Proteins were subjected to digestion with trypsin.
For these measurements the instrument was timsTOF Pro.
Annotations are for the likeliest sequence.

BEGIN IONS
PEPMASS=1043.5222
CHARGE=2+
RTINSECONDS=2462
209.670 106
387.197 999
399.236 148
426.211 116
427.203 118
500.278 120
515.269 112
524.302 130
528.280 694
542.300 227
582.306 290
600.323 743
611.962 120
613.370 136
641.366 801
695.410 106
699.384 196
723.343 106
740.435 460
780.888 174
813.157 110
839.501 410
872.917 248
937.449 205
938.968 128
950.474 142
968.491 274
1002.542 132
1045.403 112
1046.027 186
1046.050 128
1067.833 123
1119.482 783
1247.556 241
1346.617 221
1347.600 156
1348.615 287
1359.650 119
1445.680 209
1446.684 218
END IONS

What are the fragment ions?
ion	m/z
y3	387.197
y5	600.323
y6	699.384
y9	968.491
y10	1119.482
y11	1247.556
y12	1346.617
y13	1445.680
y13²⁺	723.343
y15²⁺	872.917
y16²⁺	937.449
b4	528.280
b5	641.366
b6	740.435
b7	839.501
y5-H2O	582.306
y9-H2O	950.474
a5	613.370
internal WIV	399.236
internal GRPD	426.211
y13+i	1446.684

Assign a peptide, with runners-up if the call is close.
LVEWIVVQC[Trioxidation]GPDVGRPDR
ID confidence: 0.90
Could also be: none close

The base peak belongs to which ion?
m/z 387.197: y3, the last 3 residues (PDR), charge 1+.

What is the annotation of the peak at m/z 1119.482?
The peak at m/z 1119.482 is the ion y10, which here means the last 10 residues (CGPDVGRPDR), charge 1+.

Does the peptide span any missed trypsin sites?
None present.